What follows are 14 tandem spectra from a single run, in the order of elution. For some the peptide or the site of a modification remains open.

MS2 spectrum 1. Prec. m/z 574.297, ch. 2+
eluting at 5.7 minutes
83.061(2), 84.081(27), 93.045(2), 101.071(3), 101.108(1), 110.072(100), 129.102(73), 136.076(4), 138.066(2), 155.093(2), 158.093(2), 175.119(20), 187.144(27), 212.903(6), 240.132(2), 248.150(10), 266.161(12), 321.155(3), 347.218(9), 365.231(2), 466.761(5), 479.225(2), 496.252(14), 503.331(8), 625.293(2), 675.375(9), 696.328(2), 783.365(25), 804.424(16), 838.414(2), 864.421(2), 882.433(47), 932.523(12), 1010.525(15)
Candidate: HKVSAT(fo)GTYR (prob. 0.90)
Elemental formula: C49H78N16O16
Share of listed intensity explained: 64%
Measured neutral mass: 1146.579 Da
Stretches of unproven order: G7-Y9
Fragment matches:
- 175.119: y(1)
- 496.252: y(4)
- 625.293: y(5)
- 696.328: y(6)
- 783.365: y(7)
- 882.433: y(8)
- 1010.525: y(9)
- 266.161: b(2)
- 365.231: b(3)
- 158.093: y(1)-NH3
- 321.155: y(2)-NH3
- 479.225: y(4)-NH3
- 864.421: y(8)-H2O
- 248.150: b(2)-H2O
- 347.218: b(3)-H2O
- 84.081: imm(K-NH3)
- 101.108: imm(K)
- 110.072: imm(H)
- 136.076: imm(Y)

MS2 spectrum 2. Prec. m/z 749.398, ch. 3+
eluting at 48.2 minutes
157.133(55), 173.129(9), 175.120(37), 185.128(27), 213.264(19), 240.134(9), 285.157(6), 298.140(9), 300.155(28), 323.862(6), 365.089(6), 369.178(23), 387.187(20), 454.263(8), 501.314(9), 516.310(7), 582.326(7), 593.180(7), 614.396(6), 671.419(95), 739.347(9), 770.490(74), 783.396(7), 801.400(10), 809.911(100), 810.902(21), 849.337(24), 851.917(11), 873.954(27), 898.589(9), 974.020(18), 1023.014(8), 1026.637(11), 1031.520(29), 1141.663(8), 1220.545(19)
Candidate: ALDSLKPENDDQKVGINIVR, carrying a sodium ion in place of a proton (+21.982 Da) at an undetermined site (prob. 0.90)
Protein match: Chaperonin GroEL (groEL, A0A1I7MYD5)
Measured neutral mass: 2245.172 Da
Fragment matches:
- 175.120: y(1)
- 501.314: y(4)
- 614.396: y(5)
- 671.419: y(6)
- 770.490: y(7)
- 898.589: y(8)
- 1026.637: y(9)
- 1141.663: y(10)
- 809.911: y(14) 2+
- 873.954: y(15) 2+
- 974.020: y(17) 2+
- 1031.520: y(18) 2+
- 185.128: b(2)
- 300.155: b(3)
- 387.187: b(4)
- 1220.545: b(11)
- 801.400: y(14)-NH3 2+
- 1023.014: y(18)-NH3 2+
- 369.178: b(4)-H2O
- 157.133: a(2)
- 285.157: int(GIN)
- 593.180: int(PE(na)NDD)

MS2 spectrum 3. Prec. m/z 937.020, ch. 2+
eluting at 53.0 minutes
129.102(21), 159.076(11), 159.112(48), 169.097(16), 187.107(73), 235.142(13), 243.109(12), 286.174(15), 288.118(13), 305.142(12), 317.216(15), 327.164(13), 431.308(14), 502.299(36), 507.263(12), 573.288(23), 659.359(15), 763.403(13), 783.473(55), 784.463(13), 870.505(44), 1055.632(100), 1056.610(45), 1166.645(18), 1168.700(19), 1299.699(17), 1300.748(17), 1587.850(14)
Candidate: SVVSAEMIGKSPAINQLK at M+1 (prob. 0.90)
Elemental formula: C81H142N22O26S
Share of listed intensity explained: 68%
Protein match: Fis family two component sigma-54 specific transcriptional regulator (HYPDE_30318, N0B417)
Measured neutral mass: 1872.025 Da (M+1 peak)
Stretches of unproven order: S1-V2, S4-E6, G9-K10, P12-I14, N15-K18
Fragment matches:
- 502.299: y(4)
- 783.473: y(7)
- 870.505: y(8)
- 1055.632: y(10)
- 1168.700: y(11)
- 187.107: b(2)
- 286.174: b(3)
- 573.288: b(6)
- 129.102: y(1)-H2O
- 169.097: b(2)-H2O
- 159.112: a(2)
- 159.076: int(SA)
- 243.109: int(NQ)
- 288.118: int(SAE)

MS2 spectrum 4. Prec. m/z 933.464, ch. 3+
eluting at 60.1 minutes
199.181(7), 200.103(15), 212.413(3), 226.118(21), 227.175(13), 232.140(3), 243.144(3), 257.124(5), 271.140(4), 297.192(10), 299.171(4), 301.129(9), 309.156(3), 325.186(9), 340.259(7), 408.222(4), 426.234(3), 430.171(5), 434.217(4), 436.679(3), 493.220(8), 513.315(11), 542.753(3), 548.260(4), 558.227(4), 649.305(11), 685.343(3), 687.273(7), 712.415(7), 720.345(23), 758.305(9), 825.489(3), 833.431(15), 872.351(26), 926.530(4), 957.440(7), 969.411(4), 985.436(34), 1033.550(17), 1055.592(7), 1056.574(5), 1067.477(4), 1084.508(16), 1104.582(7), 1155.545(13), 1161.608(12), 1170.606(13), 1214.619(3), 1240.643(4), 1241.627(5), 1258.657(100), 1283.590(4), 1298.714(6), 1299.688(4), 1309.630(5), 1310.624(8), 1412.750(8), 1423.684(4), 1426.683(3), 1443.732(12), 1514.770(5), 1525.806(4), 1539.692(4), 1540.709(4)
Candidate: unassigned
Measured neutral mass: 2797.370 Da

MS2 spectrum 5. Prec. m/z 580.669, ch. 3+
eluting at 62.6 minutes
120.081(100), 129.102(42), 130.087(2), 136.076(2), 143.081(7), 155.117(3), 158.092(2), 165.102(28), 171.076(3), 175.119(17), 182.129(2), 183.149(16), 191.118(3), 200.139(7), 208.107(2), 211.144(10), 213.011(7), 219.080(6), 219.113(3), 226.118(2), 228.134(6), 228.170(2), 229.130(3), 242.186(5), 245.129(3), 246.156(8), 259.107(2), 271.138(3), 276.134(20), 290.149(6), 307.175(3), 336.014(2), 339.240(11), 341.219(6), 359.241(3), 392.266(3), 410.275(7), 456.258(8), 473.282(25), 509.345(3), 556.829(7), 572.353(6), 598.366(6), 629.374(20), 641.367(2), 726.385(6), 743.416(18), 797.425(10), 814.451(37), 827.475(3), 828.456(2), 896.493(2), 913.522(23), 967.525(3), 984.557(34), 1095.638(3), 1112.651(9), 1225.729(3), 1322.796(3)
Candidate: no confident match
Measured neutral mass: 1738.985 Da

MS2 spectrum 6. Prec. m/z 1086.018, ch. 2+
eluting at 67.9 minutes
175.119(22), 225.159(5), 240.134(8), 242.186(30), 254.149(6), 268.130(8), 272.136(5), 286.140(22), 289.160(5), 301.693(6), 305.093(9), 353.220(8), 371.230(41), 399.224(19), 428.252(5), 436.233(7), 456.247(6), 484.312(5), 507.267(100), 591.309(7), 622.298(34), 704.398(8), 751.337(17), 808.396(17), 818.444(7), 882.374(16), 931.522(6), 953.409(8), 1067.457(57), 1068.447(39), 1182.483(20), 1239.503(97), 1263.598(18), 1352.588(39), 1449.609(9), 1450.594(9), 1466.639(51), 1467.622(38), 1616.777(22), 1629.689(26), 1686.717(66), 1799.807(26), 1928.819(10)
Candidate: LKELGYNLGDNAMEDAFNR at M+1 (prob. 0.99)
Elemental formula: C93H144N26O32S
Share of listed intensity explained: 78%
Protein match: 2-isopropylmalate synthase (leuA, N0B7V7)
Measured neutral mass: 2170.021 Da (M+1 peak)
Stretches of unproven order: L1-K2
Fragment matches:
- 175.119: y(1)
- 289.160: y(2)
- 436.233: y(3)
- 507.267: y(4)
- 622.298: y(5)
- 751.337: y(6)
- 882.374: y(7)
- 953.409: y(8)
- 1067.457: y(9)
- 1182.483: y(10)
- 1239.503: y(11)
- 1352.588: y(12)
- 1466.639: y(13)
- 1629.689: y(14)
- 1686.717: y(15)
- 1799.807: y(16)
- 1928.819: y(17)
- 242.186: b(2)
- 371.230: b(3)
- 484.312: b(4)
- 704.398: b(6)
- 818.444: b(7)
- 931.522: b(8)
- 272.136: y(2)-NH3
- 1449.609: y(13)-NH3
- 225.159: b(2)-NH3
- 353.220: b(3)-H2O
- 286.140: int(LGD)
- 428.252: int(KELG)

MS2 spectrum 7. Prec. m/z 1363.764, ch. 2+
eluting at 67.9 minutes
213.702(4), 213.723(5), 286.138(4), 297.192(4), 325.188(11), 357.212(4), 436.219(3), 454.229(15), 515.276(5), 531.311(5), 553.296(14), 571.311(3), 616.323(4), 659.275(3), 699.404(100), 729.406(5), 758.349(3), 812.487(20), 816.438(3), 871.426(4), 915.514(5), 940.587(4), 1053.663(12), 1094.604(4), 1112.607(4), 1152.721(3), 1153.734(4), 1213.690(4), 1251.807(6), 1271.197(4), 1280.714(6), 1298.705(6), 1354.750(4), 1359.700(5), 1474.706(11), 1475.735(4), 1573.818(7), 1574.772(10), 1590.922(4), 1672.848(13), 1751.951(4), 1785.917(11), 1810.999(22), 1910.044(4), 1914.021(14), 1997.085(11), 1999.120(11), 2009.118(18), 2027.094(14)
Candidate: GKDTLTLSVGYSHDVVLKIPAGVEVK at M+1 (prob. 0.99)
Elemental formula: C123H205N31O38
Share of listed intensity explained: 82%
Protein match: Large ribosomal subunit protein uL6 (rplF, N0B3U7)
Measured neutral mass: 2725.513 Da (M+1 peak)
Stretches of unproven order: G1-L5, G10-Y11, S12-H13, P20-A21, G22-K26
Fragment matches:
- 531.311: y(5)
- 699.404: y(7)
- 812.487: y(8)
- 940.587: y(9)
- 1053.663: y(10)
- 1152.721: y(11)
- 1251.807: y(12)
- 1590.922: y(15)
- 1810.999: y(17)
- 1910.044: y(18)
- 1997.085: y(19)
- 515.276: b(5)
- 616.323: b(6)
- 729.406: b(7)
- 816.438: b(8)
- 915.514: b(9)
- 1359.700: b(13)
- 1474.706: b(14)
- 1672.848: b(16)
- 1785.917: b(17)
- 1914.021: b(18)
- 2027.094: b(19)
- 357.212: y(3)-H2O
- 2009.118: b(19)-H2O
- 1999.120: a(19)
- 1354.750: precursor-NH3 2+
- 286.138: int(GVE)
- 325.188: int(PAGV)
- 454.229: int(PAGVE)
- 553.296: int(PAGVEV)
- 1153.734: y(11) 13C

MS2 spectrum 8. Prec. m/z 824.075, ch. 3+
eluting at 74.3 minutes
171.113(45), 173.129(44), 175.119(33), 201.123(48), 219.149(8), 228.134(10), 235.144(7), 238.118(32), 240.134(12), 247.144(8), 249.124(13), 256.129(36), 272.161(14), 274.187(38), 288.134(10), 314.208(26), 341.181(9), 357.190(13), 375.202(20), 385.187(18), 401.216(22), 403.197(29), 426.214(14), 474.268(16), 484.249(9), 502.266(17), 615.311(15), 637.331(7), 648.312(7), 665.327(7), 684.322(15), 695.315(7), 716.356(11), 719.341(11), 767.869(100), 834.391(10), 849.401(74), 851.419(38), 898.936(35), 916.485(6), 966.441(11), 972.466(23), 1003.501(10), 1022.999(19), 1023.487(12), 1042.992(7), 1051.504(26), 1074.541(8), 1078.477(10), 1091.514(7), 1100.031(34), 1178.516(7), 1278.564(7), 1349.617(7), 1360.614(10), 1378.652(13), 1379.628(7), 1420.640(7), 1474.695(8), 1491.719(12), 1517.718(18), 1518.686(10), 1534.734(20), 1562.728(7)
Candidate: AVN(deam)PGIFVHPAATVEDMYRPER (prob. 0.85)
Elemental formula: C110H168N30O33S
Share of listed intensity explained: 31%
Protein match: Alpha-2-macroglobulin (SAMN04488557_0061, A0A1I7MTJ3)
Measured neutral mass: 2469.203 Da
Stretches of unproven order: A1-V2, N3-H9, T13-E15, M17-R19, P20-E21
Fragment matches:
- 175.119: y(1)
- 401.216: y(3)
- 851.419: y(6)
- 426.214: y(6) 2+
- 966.441: y(7)
- 648.312: y(10) 2+
- 719.341: y(12) 2+
- 1534.734: y(13)
- 767.869: y(13) 2+
- 171.113: b(2)
- 834.391: y(6)-NH3
- 1349.617: y(11)-NH3
- 1517.718: y(13)-NH3
- 240.134: int(PAA)
- 272.161: int(ATV)
- 341.181: int(PAAT)

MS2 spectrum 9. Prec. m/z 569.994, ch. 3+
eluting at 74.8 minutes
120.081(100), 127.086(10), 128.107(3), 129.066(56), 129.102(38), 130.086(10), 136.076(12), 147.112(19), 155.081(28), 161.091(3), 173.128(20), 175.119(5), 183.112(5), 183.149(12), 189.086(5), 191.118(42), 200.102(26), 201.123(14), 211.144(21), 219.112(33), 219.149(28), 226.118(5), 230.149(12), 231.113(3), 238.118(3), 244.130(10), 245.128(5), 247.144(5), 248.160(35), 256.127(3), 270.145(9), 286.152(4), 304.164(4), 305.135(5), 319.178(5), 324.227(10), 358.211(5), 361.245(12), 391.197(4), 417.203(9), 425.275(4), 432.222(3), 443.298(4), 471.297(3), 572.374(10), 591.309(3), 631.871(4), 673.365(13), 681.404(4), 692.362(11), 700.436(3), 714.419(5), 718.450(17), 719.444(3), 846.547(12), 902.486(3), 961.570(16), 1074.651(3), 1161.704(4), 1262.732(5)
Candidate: unassigned
Measured neutral mass: 1706.960 Da

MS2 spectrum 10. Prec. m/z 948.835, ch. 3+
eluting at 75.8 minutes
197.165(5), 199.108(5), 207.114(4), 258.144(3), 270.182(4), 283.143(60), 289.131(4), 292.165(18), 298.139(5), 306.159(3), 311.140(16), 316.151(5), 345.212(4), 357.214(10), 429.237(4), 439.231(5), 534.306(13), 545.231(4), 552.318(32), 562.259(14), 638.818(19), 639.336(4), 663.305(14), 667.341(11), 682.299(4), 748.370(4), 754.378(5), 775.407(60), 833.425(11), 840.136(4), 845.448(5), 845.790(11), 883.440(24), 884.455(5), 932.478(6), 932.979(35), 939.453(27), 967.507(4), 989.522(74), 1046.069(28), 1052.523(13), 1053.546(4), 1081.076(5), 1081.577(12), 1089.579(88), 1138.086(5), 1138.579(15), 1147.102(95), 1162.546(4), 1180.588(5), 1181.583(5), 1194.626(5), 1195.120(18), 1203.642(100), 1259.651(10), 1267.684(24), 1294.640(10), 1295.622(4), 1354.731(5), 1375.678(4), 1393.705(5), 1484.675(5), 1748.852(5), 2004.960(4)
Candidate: unassigned
Measured neutral mass: 2843.483 Da

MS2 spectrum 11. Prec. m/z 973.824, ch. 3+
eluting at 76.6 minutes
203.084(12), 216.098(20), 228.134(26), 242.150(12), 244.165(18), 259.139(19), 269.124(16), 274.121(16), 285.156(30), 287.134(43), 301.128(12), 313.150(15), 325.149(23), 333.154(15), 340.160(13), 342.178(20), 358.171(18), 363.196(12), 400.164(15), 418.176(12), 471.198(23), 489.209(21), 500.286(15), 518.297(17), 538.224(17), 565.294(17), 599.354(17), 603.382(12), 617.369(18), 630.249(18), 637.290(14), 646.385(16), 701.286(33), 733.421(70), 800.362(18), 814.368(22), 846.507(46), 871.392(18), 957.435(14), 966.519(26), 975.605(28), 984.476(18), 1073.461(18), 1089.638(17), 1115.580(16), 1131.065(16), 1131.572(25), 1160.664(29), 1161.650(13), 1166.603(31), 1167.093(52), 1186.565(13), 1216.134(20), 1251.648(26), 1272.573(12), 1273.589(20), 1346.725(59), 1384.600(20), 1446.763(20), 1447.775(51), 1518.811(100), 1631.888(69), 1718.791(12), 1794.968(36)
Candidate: GSAAMAVAAEAHYIATGQEN(deam)KISGLISTR at M+1 (prob. 0.85)
Elemental formula: C124H204N36O43S
Share of listed intensity explained: 28%
Protein match: Glycerate 2-kinase (SAMN04488557_0603, A0A1I7MWS1)
Measured neutral mass: 2918.450 Da (M+1 peak)
Stretches of unproven order: G1-A3, V7-G17, Q18-E19, N20-K21, G24-I26, S27-R29
Fragment matches:
- 363.196: y(3)
- 646.385: y(6)
- 733.421: y(7)
- 846.507: y(8)
- 1089.638: y(10)
- 1346.725: y(12)
- 216.098: b(3)
- 287.134: b(4)
- 418.176: b(5)
- 489.209: b(6)
- 259.139: y(2)-NH3
- 269.124: b(4)-H2O
- 400.164: b(5)-H2O
- 471.198: b(6)-H2O
- 242.150: int(AVA)
- 274.121: int(AAM)
- 358.171: int(ATGQ)

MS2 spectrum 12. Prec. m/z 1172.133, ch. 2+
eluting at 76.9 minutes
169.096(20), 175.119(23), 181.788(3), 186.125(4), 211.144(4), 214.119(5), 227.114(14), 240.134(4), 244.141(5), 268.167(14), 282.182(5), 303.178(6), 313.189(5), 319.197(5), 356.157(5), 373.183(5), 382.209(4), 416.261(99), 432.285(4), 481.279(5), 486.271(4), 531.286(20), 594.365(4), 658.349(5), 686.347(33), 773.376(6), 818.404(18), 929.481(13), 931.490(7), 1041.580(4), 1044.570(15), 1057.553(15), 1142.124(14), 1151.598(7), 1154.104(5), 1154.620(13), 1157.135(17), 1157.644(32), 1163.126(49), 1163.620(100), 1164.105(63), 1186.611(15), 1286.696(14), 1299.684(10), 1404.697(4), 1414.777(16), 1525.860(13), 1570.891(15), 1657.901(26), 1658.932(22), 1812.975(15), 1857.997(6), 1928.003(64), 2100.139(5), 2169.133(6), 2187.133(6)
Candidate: ARELGEN(deam)GVKEILISAEDLAGR at M+2 (prob. 0.45) or ARELGENGVKEILISAEDLAGR at M+3 (prob. 0.45)
Either deamidation, or the instrument picked a heavier isotope.
Protein match: DNA-directed RNA polymerase subunit beta (rpoB, N0BCF3)
Measured neutral mass: 2342.251 Da (M+2 peak)
Fragment matches for the leading candidate:
- 175.119: y(1)
- 303.178: y(3)
- 416.261: y(4)
- 531.286: y(5)
- 818.404: y(8)
- 931.490: y(9)
- 1044.570: y(10)
- 1157.644: y(11)
- 1286.696: y(12)
- 1414.777: y(13)
- 1570.891: y(15)
- 1057.553: y(20) 2+

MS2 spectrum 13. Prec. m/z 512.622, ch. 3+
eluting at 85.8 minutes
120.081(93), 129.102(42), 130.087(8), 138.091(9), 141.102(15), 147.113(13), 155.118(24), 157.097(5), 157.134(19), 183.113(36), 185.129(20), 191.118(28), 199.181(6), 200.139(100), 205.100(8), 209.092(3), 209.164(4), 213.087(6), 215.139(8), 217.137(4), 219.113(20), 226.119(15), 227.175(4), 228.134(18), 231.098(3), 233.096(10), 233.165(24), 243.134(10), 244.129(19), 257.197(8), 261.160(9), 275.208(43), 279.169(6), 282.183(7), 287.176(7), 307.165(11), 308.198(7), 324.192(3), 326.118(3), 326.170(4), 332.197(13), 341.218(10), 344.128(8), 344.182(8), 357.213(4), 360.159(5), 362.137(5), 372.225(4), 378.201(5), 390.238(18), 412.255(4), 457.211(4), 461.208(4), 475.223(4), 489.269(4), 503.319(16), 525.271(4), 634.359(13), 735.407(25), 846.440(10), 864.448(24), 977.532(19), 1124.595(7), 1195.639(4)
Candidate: unassigned
Measured neutral mass: 1534.844 Da

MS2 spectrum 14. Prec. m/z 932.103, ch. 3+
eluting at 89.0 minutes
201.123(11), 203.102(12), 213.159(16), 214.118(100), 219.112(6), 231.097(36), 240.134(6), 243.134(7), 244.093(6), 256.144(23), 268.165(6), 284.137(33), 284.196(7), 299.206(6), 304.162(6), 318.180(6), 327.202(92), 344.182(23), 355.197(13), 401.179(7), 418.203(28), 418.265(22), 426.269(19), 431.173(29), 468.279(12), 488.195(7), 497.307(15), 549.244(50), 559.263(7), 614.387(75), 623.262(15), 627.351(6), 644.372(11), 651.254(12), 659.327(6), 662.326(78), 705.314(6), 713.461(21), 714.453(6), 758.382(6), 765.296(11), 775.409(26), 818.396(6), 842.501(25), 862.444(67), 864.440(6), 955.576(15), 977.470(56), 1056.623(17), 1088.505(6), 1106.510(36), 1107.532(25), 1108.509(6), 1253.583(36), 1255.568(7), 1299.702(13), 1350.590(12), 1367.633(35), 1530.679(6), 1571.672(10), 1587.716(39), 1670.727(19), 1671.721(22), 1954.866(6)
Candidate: NVLVAFM(ox)PWMGYNFEDSILMNER at M+2 (prob. 0.45) or NVLVAFMPWM(ox)GYNFEDSILMNER at M+2 (prob. 0.30) or NVLVAFMPW(ox)MGYNFEDSILMNER at M+2 (prob. 0.15) or NVLVAFMP(ox)WMGYNFEDSILMNER at M+2 (prob. 0.05)
Positional isomers that this scan does not fully resolve.
Measured neutral mass: 2793.287 Da (M+2 peak)
Fragment matches for the leading candidate:
- 304.162: y(2)
- 418.203: y(3)
- 549.244: y(4)
- 662.326: y(5)
- 775.409: y(6)
- 862.444: y(7)
- 977.470: y(8)
- 1106.510: y(9)
- 1253.583: y(10)
- 1367.633: y(11)
- 1530.679: y(12)
- 1587.716: y(13)
- 214.118: b(2)
- 327.202: b(3)
- 426.269: b(4)
- 497.307: b(5)
- 644.372: b(6)
- 401.179: y(3)-NH3
- 758.382: y(6)-NH3
- 1088.505: y(9)-H2O
- 1350.590: y(11)-NH3
- 627.351: b(6)-NH3
- 299.206: a(3)
- 201.123: int(SI)
- 213.159: int(VL)
- 219.112: int(AF)
- 244.093: int(NE)
- 256.144: int(PW-CO)
- 284.137: int(PW)
- 284.196: int(LVA)
- 318.180: int(VAF)
- 431.173: int(M(ox)PW)

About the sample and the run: Sample: Hyphomicrobium sp. MC8b. Conditions of this sample: strain: MC8b; material: cells; medium: mineral minimal medium; time: exponential phase; genome: PRJEB40967. The peptides come from proteins digested with trypsin. The measurements were made on Q Exactive HF.